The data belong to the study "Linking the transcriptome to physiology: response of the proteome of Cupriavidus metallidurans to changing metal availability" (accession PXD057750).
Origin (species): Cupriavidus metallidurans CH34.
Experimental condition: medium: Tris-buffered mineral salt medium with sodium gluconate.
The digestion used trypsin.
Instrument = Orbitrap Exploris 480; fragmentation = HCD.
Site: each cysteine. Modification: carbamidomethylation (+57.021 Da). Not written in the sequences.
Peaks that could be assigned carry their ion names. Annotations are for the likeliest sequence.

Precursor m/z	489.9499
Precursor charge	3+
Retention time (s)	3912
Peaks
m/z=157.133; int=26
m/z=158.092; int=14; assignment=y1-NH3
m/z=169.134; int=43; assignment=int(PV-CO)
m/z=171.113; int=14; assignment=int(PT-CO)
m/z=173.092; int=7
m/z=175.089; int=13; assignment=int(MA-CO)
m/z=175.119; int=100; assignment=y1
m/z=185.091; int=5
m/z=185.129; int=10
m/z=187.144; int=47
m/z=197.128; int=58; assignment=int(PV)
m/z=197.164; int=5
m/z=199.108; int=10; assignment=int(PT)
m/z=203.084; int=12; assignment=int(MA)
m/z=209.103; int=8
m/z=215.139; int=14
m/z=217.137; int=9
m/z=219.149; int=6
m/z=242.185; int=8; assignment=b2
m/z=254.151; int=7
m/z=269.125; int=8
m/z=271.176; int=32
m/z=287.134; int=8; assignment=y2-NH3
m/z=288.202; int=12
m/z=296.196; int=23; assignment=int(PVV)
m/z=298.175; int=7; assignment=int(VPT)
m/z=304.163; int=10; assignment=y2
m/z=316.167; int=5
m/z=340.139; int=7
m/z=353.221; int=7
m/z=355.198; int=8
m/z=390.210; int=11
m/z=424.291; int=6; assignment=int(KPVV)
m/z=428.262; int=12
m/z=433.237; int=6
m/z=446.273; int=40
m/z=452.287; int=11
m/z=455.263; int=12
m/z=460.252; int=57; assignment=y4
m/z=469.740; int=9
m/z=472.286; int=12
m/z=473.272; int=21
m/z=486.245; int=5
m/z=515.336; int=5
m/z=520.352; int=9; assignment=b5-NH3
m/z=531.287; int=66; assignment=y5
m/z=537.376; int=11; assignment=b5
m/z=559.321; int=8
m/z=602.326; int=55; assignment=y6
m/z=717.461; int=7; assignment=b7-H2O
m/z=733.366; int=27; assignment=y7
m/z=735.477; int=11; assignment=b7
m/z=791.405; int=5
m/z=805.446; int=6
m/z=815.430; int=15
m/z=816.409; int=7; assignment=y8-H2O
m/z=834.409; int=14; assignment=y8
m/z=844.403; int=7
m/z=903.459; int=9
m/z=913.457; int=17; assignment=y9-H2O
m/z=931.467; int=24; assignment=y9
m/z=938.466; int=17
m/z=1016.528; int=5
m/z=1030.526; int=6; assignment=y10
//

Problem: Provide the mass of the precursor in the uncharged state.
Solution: 1466.828 Da, the result of (m/z minus 1.00728) times 3.

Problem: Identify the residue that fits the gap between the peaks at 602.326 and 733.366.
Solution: The match is methionine (M): gap 131.040, residue mass 131.040.

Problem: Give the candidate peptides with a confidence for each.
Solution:
#1 LKPVVPTMAAGVER (99%)

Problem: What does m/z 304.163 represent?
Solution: The peak at m/z 304.163 is the ion y2, which here means the last 2 residues (ER), charge 1+.

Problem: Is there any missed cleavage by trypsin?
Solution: Missed sites: 0.

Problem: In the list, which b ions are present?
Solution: b2, b5 and b7.